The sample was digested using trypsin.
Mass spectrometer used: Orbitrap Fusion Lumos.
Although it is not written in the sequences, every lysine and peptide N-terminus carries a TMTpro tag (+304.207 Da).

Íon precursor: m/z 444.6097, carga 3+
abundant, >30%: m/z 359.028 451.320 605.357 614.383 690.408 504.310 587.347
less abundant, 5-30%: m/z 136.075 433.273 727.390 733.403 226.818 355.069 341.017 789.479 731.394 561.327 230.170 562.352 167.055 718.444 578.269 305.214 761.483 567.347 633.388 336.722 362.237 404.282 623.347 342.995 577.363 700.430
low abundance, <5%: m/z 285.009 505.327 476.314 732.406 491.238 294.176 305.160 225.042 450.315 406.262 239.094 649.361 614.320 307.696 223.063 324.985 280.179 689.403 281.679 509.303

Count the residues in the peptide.
Residue count: 7.

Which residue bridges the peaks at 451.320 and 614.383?
Gap 163.063: tyrosine (Y), residue mass 163.063.

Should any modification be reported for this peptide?
None.

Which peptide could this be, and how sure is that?
GAATLYK
Probability correct: 98%
Could also be: -

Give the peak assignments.
136.075 = immonium Y; 305.214 = tag ion; 307.696 = y2²⁺; 362.237 = b1; 433.273 = b2; 451.320 = y1; 476.314 = a3; 504.310 = b3; 577.363 = a4; 587.347 = b4-H2O; 605.357 = b4; 614.383 = y2; 700.430 = b5-H2O; 718.444 = b5

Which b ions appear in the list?
b1, b2, b3, b4 and b5.

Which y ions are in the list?
y1 and y2.

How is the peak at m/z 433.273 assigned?
Ion b2 is the peak at m/z 433.273: the first 2 residues (GA), charge 1+.